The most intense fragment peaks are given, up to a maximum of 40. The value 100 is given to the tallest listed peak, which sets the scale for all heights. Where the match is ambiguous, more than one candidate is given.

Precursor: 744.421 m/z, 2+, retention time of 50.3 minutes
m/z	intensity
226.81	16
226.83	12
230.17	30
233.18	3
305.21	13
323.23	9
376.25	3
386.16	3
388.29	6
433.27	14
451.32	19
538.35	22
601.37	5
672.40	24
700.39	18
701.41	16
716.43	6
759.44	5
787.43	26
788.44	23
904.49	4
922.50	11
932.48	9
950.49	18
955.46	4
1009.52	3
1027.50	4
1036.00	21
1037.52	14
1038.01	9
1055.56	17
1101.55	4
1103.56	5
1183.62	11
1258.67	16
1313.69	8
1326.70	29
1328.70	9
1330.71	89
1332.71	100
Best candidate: (tmtpro)-QN(-nh3)GISYSK(tmtpro)
Probability correct: 70%
Alternative assignments: something unlisted - 30%
Precursor neutral mass: 1486.827 Da
Identified fragments:
787.43: b5
672.40: a4
788.44: y4
538.35: y2
451.32: y1
950.49: b6
700.39: b4
1055.56: y7
701.41: y3
1037.52: b7
433.27: b1
305.21: intact tag
922.50: a6
932.48: b6-H2O
1009.52: a7

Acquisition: The peptides result from digestion with trypsin. Source instrument: Orbitrap Fusion Lumos.